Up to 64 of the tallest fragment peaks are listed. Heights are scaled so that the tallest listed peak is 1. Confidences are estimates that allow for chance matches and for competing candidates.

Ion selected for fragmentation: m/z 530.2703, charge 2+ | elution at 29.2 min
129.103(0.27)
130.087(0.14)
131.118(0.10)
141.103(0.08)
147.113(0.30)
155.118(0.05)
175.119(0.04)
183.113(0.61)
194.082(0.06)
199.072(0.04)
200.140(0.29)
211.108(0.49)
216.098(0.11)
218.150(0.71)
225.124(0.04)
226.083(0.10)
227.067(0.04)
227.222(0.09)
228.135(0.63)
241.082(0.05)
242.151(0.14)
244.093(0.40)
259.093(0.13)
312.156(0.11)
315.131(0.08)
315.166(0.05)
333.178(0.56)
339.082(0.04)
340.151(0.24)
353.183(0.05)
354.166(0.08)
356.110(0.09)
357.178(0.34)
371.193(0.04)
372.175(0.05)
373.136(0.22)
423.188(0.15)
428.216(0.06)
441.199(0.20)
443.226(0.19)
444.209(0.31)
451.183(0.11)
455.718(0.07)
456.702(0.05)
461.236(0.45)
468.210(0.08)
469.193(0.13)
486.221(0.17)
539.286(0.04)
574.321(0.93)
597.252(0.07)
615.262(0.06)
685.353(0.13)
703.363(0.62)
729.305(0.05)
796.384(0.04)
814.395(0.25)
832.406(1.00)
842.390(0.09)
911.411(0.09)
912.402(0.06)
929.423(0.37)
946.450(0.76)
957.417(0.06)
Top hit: LNEELQDAK (confidence 0.99)
Molecular formula: C44H74N12O18 | Theoretical neutral mass: 1058.5244 Da | Precursor error: +1.5 ppm | Intensity explained: 82% | Cleavages seen: 8 of 8 | Protein match: Eukaryotic translation initiation factor 4 gamma 1a (eif4g1a, A1L1W1) | Protein positions: 848-856 | Taxon: Danio rerio | Stretches of unproven order: none
Identified fragments:
129.103(0.27) y1-H2O
130.087(0.14) y1-NH3
131.118(0.10) unknown
141.103(0.08) unknown
147.113(0.30) y1
155.118(0.05) unknown
175.119(0.04) unknown
183.113(0.61) unknown
194.082(0.06) unknown
199.072(0.04) unknown
200.140(0.29) a2
211.108(0.49) b2-NH3
216.098(0.11) internal-NE-CO
218.150(0.71) y2
225.124(0.04) unknown
226.083(0.10) internal-NE-H2O
227.067(0.04) unknown
227.222(0.09) unknown
228.135(0.63) b2
241.082(0.05) internal-EE-H2O
242.151(0.14) internal-LQ
244.093(0.40) internal-NE
259.093(0.13) internal-EE
312.156(0.11) unknown
315.131(0.08) internal-QDA
315.166(0.05) y3-H2O
333.178(0.56) y3
339.082(0.04) unknown
340.151(0.24) b3-NH3
353.183(0.05) internal-ELQ-H2O
354.166(0.08) internal-EEL-H2O
356.110(0.09) unknown
357.178(0.34) b3
371.193(0.04) internal-ELQ
372.175(0.05) internal-EEL
373.136(0.22) internal-NEE
423.188(0.15) unknown
428.216(0.06) internal-LQDA
441.199(0.20) unknown
443.226(0.19) y4-H2O
444.209(0.31) y4-NH3
451.183(0.11) unknown
455.718(0.07) unknown
456.702(0.05) unknown
461.236(0.45) y4
468.210(0.08) b4-H2O
469.193(0.13) b4-NH3
486.221(0.17) b4
539.286(0.04) unknown
574.321(0.93) y5
597.252(0.07) unknown
615.262(0.06) unknown
685.353(0.13) y6-H2O
703.363(0.62) y6
729.305(0.05) unknown
796.384(0.04) unknown
814.395(0.25) y7-H2O
832.406(1.00) y7
842.390(0.09) b7
911.411(0.09) unknown
912.402(0.06) unknown
929.423(0.37) y8-NH3
946.450(0.76) y8
957.417(0.06) unknown

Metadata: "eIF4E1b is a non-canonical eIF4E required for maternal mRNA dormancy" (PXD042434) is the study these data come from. The biological source of the sample is Danio rerio. The proteins underwent trypsin digestion. Fragmentation by HCD.